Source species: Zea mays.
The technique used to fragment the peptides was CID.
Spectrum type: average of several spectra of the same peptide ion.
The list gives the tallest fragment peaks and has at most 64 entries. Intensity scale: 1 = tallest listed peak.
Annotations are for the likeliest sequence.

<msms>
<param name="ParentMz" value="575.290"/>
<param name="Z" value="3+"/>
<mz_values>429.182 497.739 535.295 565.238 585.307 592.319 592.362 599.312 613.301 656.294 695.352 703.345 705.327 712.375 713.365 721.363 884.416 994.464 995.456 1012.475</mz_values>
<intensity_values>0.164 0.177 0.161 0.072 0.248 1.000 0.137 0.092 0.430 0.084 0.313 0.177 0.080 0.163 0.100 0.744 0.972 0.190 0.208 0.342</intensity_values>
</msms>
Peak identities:
592.319 y5
884.416 y7
721.363 y6
613.301 b5
1012.475 y8
695.352 b6-NH3
585.307 a5
995.456 y8-NH3
994.464 y8-H2O
703.345 y6-H2O
497.739 y8-H2O++
429.182 int(QNW)
712.375 b6
535.295 y4
Candidate: AIQNWVQYEGNVFR (fairly high)
Molecular formula: C79H114N22O22; Calculated monoisotopic mass: 1722.8478 Da; Cleavages seen: 6 of 13